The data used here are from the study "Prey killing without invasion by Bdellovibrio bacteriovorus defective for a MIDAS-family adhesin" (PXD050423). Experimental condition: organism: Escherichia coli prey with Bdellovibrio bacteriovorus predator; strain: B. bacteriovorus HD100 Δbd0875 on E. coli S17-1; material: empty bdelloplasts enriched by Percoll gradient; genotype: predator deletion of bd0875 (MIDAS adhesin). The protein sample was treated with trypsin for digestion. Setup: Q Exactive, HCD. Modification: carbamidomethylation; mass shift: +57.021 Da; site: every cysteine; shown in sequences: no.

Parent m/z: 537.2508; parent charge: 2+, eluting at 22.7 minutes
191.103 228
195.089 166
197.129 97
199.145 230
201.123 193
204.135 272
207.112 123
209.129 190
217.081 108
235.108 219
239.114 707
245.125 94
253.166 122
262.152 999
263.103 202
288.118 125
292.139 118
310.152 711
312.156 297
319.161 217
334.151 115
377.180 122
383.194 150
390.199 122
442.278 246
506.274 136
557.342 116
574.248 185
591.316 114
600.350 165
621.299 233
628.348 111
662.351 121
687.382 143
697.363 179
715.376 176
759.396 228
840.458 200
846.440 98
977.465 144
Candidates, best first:
  THAPVDFDTA (confident, 99%)
Modifications: none; Chemical formula: C47H68N12O17; Theoretical neutral mass: 1072.4825 Da; Error: +4.2 ppm; Explained intensity: 34%; Measured neutral mass: 1072.487 Da; Termini: one end was not made by the enzyme
Assigned peaks: 191.103 y2, 239.114 b2, 310.152 b3, 506.274 b5, 621.299 b6, 288.118 y3-H2O, 292.139 b3-H2O, 312.156 int PVD, 383.194 int APVD, 574.248 int PVDFD